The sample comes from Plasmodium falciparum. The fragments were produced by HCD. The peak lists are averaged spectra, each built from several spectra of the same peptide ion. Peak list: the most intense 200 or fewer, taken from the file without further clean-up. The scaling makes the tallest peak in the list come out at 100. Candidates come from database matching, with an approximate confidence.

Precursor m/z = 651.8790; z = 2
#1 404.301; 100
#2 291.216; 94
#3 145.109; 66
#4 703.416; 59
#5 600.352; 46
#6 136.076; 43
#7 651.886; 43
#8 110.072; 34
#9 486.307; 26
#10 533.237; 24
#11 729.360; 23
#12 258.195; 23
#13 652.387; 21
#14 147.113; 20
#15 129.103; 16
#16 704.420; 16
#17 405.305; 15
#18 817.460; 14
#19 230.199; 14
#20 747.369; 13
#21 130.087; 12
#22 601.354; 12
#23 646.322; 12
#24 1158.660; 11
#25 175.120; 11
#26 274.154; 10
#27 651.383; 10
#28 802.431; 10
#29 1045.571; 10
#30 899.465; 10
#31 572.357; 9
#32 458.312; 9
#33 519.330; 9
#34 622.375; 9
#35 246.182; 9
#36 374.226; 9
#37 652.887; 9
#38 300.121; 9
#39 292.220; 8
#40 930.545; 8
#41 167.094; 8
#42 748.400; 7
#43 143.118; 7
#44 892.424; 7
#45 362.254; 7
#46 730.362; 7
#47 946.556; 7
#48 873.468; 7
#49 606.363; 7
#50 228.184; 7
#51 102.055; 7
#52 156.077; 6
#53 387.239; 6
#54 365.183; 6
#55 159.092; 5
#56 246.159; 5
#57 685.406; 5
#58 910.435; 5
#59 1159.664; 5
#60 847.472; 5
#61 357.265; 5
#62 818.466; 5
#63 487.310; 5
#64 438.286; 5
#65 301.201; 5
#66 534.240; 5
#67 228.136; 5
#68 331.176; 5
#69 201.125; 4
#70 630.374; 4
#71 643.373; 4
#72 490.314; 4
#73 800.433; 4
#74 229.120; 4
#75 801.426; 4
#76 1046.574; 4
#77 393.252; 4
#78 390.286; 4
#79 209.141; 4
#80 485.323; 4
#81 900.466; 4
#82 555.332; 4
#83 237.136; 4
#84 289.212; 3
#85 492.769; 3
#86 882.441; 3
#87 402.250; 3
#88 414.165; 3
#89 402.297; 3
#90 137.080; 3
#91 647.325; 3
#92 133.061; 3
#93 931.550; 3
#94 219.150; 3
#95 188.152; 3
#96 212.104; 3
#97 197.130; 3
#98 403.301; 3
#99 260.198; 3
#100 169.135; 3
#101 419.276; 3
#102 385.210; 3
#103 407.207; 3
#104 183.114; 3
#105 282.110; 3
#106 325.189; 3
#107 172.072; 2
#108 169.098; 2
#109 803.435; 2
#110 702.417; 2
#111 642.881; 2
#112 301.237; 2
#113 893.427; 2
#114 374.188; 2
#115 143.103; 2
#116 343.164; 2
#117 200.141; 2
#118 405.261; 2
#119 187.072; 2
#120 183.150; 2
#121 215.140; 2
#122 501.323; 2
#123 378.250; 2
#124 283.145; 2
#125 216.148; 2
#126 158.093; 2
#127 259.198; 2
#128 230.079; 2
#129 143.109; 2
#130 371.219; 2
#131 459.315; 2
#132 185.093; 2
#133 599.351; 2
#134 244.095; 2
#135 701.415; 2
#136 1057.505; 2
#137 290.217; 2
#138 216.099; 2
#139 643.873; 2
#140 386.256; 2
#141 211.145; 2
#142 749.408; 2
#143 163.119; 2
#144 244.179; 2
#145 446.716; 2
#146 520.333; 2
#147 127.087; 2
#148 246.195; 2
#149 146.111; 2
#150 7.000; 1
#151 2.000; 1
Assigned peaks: 404.301 [y2]; 291.216 [y1]; 145.109 [intact tag]; 703.416 [y5]; 600.352 [b4]; 651.886 [precursor^2]; 486.307 [b3]; 258.195 [b1]; 652.387 [precursor^2 M+1]; 704.420 [y5 M+1]; 405.305 [y2 M+1]; 817.460 [y6]; 230.199 [a1]; 601.354 [b4 M+1]; 1045.571 [y8]; 899.465 [b7]; 572.357 [a4]; 458.312 [a3]; 519.330 [y3]; 652.887 [precursor^2 M+2]; 300.121 [internal-PSD]; 292.220 [y1 M+1]; 930.545 [y7]; 606.363 [y4]; 685.406 [y5-18]; 818.466 [y6 M+1]; 487.310 [b3 M+1]; 228.136 [internal-LN]; 201.125 [internal-DL-28]; 643.373 [precursor-17^2]; 800.433 [y6-17]; 229.120 [internal-DL]; 801.426 [y6-17 M+1]; 1046.574 [y8 M+1]; 900.466 [b7 M+1]; 882.441 [b7-17]; 414.165 [internal-NPSD]; 931.550 [y7 M+1]; 212.104 [internal-NP]; 282.110 [internal-PSD-18]; 325.189 [internal-LNP]; 642.881 [precursor-18^2]; 343.164 [internal-DLN]; 200.141 [internal-LN-28]; 501.323 [y3-18]; 259.198 [b1 M+1]; 459.315 [a3 M+1]; 185.093 [internal-PS]; 643.873 [precursor-17^2 M+1]; 520.333 [y3 M+1]; 146.111 [intact tag M+1]
Candidate: [iTRAQ4plex]-IDLNPSDIK[iTRAQ4plex] (firm)
Formula: C52[13C]6H99N13[15N]2O18
Calculated mass: 1301.7435 Da
Cleavages seen: 8 of 8